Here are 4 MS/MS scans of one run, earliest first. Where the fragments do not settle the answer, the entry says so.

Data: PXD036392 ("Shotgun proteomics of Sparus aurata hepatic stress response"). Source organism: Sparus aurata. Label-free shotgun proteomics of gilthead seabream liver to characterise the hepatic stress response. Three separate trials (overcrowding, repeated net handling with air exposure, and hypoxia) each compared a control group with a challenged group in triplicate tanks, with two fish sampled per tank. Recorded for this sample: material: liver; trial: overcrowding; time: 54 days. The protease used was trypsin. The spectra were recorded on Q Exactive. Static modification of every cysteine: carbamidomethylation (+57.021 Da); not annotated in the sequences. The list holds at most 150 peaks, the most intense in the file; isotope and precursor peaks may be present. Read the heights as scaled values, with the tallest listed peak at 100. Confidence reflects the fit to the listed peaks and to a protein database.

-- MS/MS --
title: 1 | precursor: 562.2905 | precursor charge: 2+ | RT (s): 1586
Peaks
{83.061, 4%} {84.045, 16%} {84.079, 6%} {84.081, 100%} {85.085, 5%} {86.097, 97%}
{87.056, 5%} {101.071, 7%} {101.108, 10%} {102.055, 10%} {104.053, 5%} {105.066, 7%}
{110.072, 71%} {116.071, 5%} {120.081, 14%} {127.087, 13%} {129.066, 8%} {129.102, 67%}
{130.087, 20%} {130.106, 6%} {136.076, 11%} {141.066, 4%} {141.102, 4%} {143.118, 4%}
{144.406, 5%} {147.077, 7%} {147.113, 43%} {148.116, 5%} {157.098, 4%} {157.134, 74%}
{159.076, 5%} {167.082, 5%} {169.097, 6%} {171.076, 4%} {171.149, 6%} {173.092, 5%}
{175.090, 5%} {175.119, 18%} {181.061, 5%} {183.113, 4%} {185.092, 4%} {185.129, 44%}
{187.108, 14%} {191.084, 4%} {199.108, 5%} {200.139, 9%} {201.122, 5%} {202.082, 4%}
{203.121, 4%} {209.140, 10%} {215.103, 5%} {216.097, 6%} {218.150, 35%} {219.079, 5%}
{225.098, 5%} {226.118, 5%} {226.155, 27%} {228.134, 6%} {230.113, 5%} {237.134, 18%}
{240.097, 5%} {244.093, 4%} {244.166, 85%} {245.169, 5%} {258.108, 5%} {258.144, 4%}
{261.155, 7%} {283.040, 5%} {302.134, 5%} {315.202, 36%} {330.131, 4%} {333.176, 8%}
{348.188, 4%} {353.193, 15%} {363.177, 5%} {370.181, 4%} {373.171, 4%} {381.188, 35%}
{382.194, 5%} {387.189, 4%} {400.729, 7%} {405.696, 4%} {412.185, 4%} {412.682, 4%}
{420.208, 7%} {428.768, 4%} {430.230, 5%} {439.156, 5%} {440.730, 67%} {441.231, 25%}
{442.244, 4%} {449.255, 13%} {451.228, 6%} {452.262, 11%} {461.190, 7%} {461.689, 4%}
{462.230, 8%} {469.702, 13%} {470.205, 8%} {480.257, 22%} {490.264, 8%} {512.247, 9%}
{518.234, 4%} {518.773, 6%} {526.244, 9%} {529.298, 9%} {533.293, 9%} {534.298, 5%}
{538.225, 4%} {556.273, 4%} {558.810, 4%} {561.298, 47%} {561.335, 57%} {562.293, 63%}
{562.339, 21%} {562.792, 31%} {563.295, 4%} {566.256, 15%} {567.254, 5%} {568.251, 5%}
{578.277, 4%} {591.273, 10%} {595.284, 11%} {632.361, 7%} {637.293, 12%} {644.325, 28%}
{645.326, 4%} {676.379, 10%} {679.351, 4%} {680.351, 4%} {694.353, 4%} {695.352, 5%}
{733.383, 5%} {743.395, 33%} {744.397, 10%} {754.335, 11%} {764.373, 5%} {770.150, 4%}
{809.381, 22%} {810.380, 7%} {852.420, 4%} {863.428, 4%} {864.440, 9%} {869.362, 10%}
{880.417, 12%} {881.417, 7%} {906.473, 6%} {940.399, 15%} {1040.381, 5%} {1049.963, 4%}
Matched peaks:
- 147.11: y1 +K
- 244.17: y2 +P
- 315.20: y3 +A
- 430.23: y4 +D
- 529.30: y5 +V
- 644.33: y6 +D
- 743.40: y7 +V
- 440.73: y8 2+ +H
- 490.26: y9 2+ +V
- 518.77: y10 2+ +G
- 381.19: b4
- 480.26: b5 +V
- 595.28: b6 +D
- 694.35: b7 +V
- 809.38: b8 +D
- 880.42: b9 +A
- 129.10: y1-H2O
- 130.09: y1-NH3
- 226.16: y2-H2O
- 863.43: y8-NH3
- 226.12: b3-H2O
- 363.18: b4-H2O
- 353.19: a4
- 452.26: a5
- 852.42: a9
- 562.29: prec 2+
- 330.13: internal-DVD
- 451.23: internal-VHVD
- 84.08: imm. K-NH3
- 101.11: imm. K
- 110.07: imm. H
- 85.09: imm. K-NH3 isotope
- 130.11: y1-H2O isotope
- 148.12: y1 isotope
- 245.17: y2 isotope
- 382.19: b4 isotope
- 441.23: y8 2+ isotope
- 562.79: prec 2+ isotope
- 563.30: prec 2+ 2nd isotope
- 645.33: y6 isotope
- 744.40: y7 isotope
- 810.38: b8 isotope
- 881.42: b9 isotope
Potential peptides:
1. SGVHVDVDAPK	almost certain
Precursor mass error: -0.4 ppm
Matched intensity: 48%
Taxon: Sparus aurata

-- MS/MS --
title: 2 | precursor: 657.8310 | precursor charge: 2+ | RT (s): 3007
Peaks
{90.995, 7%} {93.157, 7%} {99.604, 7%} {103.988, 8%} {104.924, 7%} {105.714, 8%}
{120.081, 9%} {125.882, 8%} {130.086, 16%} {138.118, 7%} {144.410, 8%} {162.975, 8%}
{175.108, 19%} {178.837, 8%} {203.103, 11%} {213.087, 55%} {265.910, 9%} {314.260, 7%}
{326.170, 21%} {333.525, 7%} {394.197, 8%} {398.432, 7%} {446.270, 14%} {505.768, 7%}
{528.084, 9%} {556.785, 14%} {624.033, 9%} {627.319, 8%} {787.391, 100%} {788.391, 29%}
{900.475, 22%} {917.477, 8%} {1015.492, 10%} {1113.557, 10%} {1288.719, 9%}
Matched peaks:
- 446.27: y4
- 787.39: y7 +PED
- 394.20: y7 2+
- 900.48: y8 +L
- 1015.49: y9 +D
- 556.79: y10 2+ +P
- 203.10: b2 +TT
- 175.11: a2
- 213.09: internal-PD
- 326.17: internal-PDL
- 788.39: y7 isotope
Potential peptides:
1. TTPDLPEDATVR	highly likely
Precursor mass error: +0.9 ppm
Matched intensity: 61%
Taxon: Sparus aurata

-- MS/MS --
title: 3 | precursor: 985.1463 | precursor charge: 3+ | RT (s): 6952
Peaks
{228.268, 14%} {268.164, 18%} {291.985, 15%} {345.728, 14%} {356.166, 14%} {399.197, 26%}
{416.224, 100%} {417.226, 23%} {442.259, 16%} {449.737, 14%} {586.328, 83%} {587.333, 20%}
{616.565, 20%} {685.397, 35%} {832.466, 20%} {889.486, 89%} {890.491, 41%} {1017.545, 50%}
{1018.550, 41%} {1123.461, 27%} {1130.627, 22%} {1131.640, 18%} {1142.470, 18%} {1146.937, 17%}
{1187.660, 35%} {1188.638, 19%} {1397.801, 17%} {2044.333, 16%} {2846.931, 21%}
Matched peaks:
- 416.22: y4
- 586.33: y6 +GL
- 685.40: y7 +V
- 832.47: y8 +F
- 889.49: y9 +G
- 1017.55: y10 +Q
- 1130.63: y11 +L
- 1187.66: y12 +G
- 399.20: y4-NH3
- 1123.46: b14-H2O
- 268.16: internal-GPL
- 417.23: y4 isotope
- 587.33: y6 isotope
- 890.49: y9 isotope
- 1018.55: y10 isotope
- 1131.64: y11 isotope
Potential peptides:
1. GSSGESGPP[+15.9949]GPSGAP[+15.9949]GTSGPLGLQGFVGLP[+15.9949]GAR	less likely

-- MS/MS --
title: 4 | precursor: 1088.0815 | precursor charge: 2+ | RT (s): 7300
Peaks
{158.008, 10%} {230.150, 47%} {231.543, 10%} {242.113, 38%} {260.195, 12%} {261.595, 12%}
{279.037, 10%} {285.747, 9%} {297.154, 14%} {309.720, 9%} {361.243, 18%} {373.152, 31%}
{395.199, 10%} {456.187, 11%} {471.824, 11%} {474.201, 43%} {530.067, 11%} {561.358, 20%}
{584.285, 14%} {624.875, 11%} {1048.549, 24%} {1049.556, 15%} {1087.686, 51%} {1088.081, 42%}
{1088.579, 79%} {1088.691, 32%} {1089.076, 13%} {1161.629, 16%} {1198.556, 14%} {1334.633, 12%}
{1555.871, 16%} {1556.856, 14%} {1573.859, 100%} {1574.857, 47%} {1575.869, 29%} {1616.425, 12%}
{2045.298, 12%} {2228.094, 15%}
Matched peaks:
- 260.20: y2 +LK
- 361.24: y3 +T
- 561.36: y5 +TV
- 1048.55: y10
- 1161.63: y11 +I
- 1573.86: y15
- 242.11: b3 +[+27.9949]-VGG
- 373.15: b4 +M
- 474.20: b5 +T
- 456.19: b5-H2O
- 584.29: b6-H2O
- 1088.08: prec 2+
- 230.15: internal-TK
- 1049.56: y10 isotope
- 1088.58: prec 2+ isotope
- 1089.08: prec 2+ 2nd isotope
- 1574.86: y15 isotope
- 1575.87: y15 2nd isotope
Potential peptides:
1. [+27.9949]-VGGMTKPTTLISVEGDTVTLK	about even